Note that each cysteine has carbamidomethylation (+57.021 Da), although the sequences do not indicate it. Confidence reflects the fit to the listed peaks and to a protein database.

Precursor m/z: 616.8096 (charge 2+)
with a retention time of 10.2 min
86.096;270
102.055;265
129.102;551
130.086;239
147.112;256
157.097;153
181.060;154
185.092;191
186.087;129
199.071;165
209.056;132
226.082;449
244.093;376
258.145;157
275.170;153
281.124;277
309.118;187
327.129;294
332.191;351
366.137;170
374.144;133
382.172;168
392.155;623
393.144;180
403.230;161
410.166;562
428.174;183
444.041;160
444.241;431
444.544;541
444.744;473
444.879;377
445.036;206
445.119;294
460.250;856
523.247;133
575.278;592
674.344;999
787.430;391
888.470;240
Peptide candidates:
1) ENTTIVDGAGQK (99%)
Modifications: none
Theoretical neutral mass: 1231.6044 Da
Cleavages seen: 10 of 11
Stretches of unproven order: E1-N2
Assigned peaks: 147.112 (y1), 275.170 (y2), 332.191 (y3), 403.230 (y4), 460.250 (y5), 575.278 (y6), 674.344 (y7), 787.430 (y8), 888.470 (y9), 444.744 (y9++), 244.093 (b2), 129.102 (y1-H2O), 130.086 (y1-NH3), 258.145 (y2-NH3), 226.082 (b2-H2O), 327.129 (b3-H2O), 428.174 (b4-H2O), 102.055 (a1), 186.087 (internal GQ), 86.096 (imm. L/I)

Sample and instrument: Proteolysis: trypsin. Fragmentation was carried out by HCD, with Q Exactive as the instrument.